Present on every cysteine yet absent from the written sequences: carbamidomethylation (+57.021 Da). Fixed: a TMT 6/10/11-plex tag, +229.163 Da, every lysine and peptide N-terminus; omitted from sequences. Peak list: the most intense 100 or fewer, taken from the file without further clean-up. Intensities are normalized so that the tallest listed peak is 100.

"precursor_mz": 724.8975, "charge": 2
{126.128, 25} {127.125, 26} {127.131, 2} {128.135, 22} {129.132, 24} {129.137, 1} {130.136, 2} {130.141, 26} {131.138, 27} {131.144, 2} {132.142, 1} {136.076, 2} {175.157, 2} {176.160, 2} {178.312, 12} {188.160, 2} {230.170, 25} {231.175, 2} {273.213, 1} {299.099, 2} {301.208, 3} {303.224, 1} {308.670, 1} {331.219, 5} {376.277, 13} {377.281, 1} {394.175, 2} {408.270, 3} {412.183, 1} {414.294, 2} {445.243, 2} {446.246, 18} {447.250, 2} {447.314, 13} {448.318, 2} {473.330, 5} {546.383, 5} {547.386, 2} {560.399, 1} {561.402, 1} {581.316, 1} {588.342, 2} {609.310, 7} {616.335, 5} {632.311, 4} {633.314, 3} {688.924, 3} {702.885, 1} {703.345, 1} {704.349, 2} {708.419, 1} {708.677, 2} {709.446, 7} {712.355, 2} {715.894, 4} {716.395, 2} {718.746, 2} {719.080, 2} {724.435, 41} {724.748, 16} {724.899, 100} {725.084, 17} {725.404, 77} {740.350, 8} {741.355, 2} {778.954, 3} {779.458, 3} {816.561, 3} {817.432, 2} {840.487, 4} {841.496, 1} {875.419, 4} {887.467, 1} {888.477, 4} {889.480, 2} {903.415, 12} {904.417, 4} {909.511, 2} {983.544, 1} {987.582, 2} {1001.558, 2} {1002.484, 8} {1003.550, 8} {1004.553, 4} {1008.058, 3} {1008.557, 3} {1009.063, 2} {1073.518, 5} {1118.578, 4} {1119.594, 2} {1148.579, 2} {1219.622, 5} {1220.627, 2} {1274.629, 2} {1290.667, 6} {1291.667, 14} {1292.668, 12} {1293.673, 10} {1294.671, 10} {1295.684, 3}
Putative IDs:
  TDYMYVAK, probability 99%
Molecular formula: C61[13C]8H107N11[15N]2O18S
Monoisotopic mass: 1447.7787 Da
Error: +1.2 ppm
Share of listed intensity explained: 68%
Cleavages seen: 7 of 7
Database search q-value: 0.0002
Precursor neutral mass: 1447.780 Da
Order taken from the database: none
Fragment assignments: 126.13 tag reporter, 127.13 tag reporter, 127.13 tag reporter, 128.14 tag reporter, 129.13 tag reporter, 129.14 tag reporter, 130.14 tag reporter, 130.14 tag reporter, 131.14 tag reporter, 131.14 tag reporter, 132.14 tag reporter isotope, 136.08 imm(Y), 230.17 cleaved tag, 231.18 cleaved tag isotope, 303.22 a1+, 331.22 b1+, 376.28 y1+, 377.28 y1+ isotope, 446.25 b2+, 447.25 b2+ isotope, 447.31 y2+, 448.32 y2+ isotope, 546.38 y3+, 547.39 y3+ isotope, 581.32 a3+, 609.31 b3+, 709.45 y4+, 712.36 a4+, 715.89 parent-H2O++, 716.40 parent-H2O++ isotope, 724.90 parent++, 725.40 parent++ isotope, 740.35 b4+, 741.36 b4+ isotope, 840.49 y5+, 841.50 y5+ isotope, 875.42 a5+, 903.42 b5+, 904.42 b5+ isotope, 1002.48 b6+, 1003.55 y6+, 1004.55 y6+ isotope, 1073.52 b7+, 1118.58 y7+
Apparently also in the isolation window: SEADALAIAK (2+, m/z 723.93): 560.40 y3+, 632.31 b4+, 703.35 b5+, 887.47 b7+

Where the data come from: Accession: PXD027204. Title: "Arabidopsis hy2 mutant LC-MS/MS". The sample is from Arabidopsis thaliana. Experimental condition: strain: Col-4; material: seedlings; genotype: wild type; medium: half-strength Murashige and Skoog, 1% sucrose, agar; fraction: 5. The proteins were cleaved with trypsin. The spectra come from Orbitrap Fusion Lumos, and fragmentation was by HCD.